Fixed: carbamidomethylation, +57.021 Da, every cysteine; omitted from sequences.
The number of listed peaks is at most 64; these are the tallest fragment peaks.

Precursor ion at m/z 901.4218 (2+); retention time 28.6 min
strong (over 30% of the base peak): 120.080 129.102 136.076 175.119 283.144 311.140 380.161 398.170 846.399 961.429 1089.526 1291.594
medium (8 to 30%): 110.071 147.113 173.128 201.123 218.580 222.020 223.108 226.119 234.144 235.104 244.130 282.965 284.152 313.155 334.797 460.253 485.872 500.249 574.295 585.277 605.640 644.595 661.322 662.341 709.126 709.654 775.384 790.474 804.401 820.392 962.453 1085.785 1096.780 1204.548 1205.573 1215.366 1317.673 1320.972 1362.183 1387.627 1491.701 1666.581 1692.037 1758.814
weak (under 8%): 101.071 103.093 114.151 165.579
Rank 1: YFSLSDKDANSNGVER - firm, 99%
PTMs: none
Mass error: +0.7 ppm
Intensity explained: 59%
Precursor neutral mass: 1800.829 Da
Order not fixed by the main ion series: Y1-F2, G13-E15
Peak identities: 175.119 (y1 +R) | 460.253 (y4 +GVE) | 574.295 (y5 +N) | 661.322 (y6 +S) | 775.384 (y7 +N) | 846.399 (y8 +A) | 961.429 (y9 +D) | 1089.526 (y10 +K) | 1204.548 (y11 +D) | 1291.594 (y12 +S) | 1491.701 (y14 +SL) | 311.140 (b2 +YF) | 398.170 (b3 +S) | 1387.627 (y13-NH3) | 380.161 (b3-H2O) | 283.144 (a2) | 173.128 (int SL-CO) | 201.123 (int SL) | 244.130 (int DK) | 120.080 (imm. F) | 136.076 (imm. Y)

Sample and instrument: Recorded for this sample: run type: standard. Precursors were fragmented using HCD. Sample: chemically synthesised peptides.